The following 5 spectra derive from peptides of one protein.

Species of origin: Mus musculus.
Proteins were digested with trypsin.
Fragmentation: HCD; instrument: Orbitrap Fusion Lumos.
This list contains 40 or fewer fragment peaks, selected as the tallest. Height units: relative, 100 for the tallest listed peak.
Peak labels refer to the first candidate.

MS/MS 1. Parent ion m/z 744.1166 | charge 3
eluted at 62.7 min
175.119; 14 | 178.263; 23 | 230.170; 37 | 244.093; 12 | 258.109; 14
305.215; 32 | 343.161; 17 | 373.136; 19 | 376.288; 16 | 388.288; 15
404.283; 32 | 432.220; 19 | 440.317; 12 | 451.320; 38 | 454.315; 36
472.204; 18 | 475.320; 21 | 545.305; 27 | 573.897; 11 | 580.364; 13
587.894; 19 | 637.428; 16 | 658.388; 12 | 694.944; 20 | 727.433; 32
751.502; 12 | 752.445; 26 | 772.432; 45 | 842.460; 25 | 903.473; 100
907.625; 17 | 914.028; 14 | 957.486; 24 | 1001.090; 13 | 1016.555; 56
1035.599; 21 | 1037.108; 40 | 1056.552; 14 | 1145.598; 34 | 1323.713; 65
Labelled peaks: tag ion (305.215), a1 (376.288), b1 (404.283), y1 (451.320), b3++ (454.315), b2 (475.320), y2 (580.364), b6++ (587.894), b7++ (637.428), b8++ (694.944), y3 (727.433), y4 (842.460), b3 (907.625), y11++ (914.028), y5 (957.486), y6 (1056.552), y9 (1323.713)
Peptide matches:
1) (tmtpro)-VAK(tmtpro)PGLVDDFEK(tmtpro)	99%

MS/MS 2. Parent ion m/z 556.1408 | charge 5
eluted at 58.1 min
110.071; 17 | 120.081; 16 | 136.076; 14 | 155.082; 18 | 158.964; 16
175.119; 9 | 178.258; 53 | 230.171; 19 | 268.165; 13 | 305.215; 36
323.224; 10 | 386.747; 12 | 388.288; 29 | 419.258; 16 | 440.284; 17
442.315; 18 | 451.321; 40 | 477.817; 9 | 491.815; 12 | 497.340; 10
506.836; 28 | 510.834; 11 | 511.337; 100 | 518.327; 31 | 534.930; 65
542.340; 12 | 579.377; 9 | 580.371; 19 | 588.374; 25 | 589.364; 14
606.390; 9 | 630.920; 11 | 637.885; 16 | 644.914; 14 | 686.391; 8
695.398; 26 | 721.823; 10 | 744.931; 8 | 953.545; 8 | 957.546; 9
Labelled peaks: Imm-F (120.081), int(PG) (155.082), int(PGL) (268.165), tag ion (305.215), b1 (419.258), y2++ (442.315), y1 (451.321), y3++ (506.836), b4++ (511.337), b2 (518.327), y4++ (580.371), b6++ (588.374), b3 (589.364), y5++ (637.885), b7++ (644.914), y6-H2O++ (686.391), y6++ (695.398), y7++ (744.931)
Peptide matches:
1) (tmtpro)-NVAK(tmtpro)PGLVDDFEK(tmtpro)K(tmtpro)	99%

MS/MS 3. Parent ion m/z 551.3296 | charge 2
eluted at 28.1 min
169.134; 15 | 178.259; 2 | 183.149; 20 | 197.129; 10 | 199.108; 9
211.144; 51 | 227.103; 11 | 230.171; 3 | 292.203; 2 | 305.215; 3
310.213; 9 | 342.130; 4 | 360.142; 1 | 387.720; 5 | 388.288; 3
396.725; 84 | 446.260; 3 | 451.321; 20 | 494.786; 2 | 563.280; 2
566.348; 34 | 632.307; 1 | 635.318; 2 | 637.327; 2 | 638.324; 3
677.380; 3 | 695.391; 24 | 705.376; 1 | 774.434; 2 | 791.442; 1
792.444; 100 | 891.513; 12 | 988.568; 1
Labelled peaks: int(PV-CO) (169.134), a2 (183.149), int(PV) (197.129), int(PE-CO) (199.108), b2 (211.144), int(PE) (227.103), b3-H2O (292.203), tag ion (305.215), b3 (310.213), int(PED) (342.130), y4-H2O++ (387.720), y4++ (396.725), y5++ (446.260), y1 (451.321), y6++ (494.786), y2 (566.348), y3-H2O (677.380), y3 (695.391), y4-H2O (774.434), y4 (792.444), y5 (891.513), y6 (988.568)
Peptide matches:
1) IPVPEDK(tmtpro)	99%

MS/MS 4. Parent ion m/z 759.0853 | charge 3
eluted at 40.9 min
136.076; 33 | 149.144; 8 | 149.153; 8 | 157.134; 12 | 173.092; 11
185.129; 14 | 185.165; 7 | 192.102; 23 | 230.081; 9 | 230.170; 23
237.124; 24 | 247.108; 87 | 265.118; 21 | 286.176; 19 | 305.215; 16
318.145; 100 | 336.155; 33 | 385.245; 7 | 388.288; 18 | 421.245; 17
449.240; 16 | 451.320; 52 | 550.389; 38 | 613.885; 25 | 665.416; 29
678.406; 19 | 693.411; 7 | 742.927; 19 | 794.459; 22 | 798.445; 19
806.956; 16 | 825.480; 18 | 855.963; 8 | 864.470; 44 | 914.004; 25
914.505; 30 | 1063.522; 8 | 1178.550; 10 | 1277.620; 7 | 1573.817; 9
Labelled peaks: Imm-Y (136.076), int(AL-CO) (157.134), int(TA) (173.092), int(AL) (185.129), a2 (237.124), b2-H2O (247.108), b2 (265.118), int(TAL) (286.176), tag ion (305.215), b3-H2O (318.145), b3 (336.155), int(TALV) (385.245), a4 (421.245), b4 (449.240), y1 (451.320), y2 (550.389), y5++ (613.885), y3 (665.416), y6++ (678.406), y7++ (742.927), y4 (794.459), y8-NH3++ (798.445), y8++ (806.956), y9-NH3++ (855.963), y9++ (864.470), y10++ (914.004), y10++ iso1 (914.505)
Peptide matches:
1) YTALVDQEEK(tmtpro)EDVK(tmtpro)	99%

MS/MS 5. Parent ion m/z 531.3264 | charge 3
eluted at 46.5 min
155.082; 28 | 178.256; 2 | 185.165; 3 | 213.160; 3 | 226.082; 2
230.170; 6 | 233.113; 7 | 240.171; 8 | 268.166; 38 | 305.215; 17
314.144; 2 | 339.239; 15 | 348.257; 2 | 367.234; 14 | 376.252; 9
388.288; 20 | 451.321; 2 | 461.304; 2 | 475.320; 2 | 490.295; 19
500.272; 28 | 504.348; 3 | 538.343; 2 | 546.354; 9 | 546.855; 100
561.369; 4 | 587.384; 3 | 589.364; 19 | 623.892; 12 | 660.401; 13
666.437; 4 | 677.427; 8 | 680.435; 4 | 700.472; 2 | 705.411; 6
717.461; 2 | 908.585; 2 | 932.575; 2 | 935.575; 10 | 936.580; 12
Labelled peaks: int(PG) (155.082), int(LV-CO) (185.165), int(LV) (213.160), y2 (233.113), int(PGL) (268.166), tag ion (305.215), a1 (348.257), int(PGLV) (367.234), b1 (376.252), b2 (490.295), y5 (500.272), int(AK(tmtpro)) (504.348), b5-NH3++ (538.343), b5++ (546.855), a3 (561.369), int(K(tmtpro)PG) (587.384), b3 (589.364), b7++ (623.892), b4 (660.401), b8++ (680.435), int(VAK(tmtpro)P) (700.472), int(NVAK(tmtpro)) (717.461), y6 (932.575)
Peptide matches:
1) (tmtpro)-ANVAK(tmtpro)PGLVD	99%

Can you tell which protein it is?
ATP synthase peripheral stalk subunit d, mitochondrial (Atp5pd, Q9DCX2).

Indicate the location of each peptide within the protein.
ANVAKPGLVD (59-68), NVAKPGLVDDFEKK (60-73), VAKPGLVDDFEK (61-72), IPVPEDK (79-85), YTALVDQEEKEDVK (86-99).

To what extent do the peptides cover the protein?
Covered: 36 of 161 residues = 22%.